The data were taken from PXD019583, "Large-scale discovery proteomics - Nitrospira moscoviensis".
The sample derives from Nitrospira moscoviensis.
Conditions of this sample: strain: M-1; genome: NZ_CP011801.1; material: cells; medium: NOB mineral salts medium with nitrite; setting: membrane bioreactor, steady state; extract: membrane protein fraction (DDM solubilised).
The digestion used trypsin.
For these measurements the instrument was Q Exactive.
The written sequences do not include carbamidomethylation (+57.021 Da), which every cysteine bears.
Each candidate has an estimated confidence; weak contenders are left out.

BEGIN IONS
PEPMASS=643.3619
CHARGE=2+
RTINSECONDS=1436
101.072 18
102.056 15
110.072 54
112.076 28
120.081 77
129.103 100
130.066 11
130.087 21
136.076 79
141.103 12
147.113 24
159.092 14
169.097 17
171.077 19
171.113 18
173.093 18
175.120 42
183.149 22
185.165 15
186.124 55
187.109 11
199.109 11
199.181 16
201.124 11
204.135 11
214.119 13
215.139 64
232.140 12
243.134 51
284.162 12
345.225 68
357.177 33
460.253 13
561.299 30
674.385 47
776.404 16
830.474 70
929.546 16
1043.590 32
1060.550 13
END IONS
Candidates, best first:
- LENVK[Formyl]LTDLGR (fairly confident)
Modifications: formylation on K5
Formula: C55H96N16O19
Monoisotopic mass: 1284.7038 Da
Error: +4.3 ppm
Share of listed intensity explained: 41%
Bond coverage: 9 of 10
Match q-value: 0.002
Measured neutral mass: 1284.709 Da
Residues the ladder does not order: L1-E2
Explained peaks: y(1) 175.120, y(2) 232.140, y(3) 345.225, y(4) 460.253, y(5) 561.299, y(6) 674.385, y(7) 830.474, y(8) 929.546, y(9) 1043.590, b(2) 243.134, b(3) 357.177, a(2) 215.139, immonium E 102.056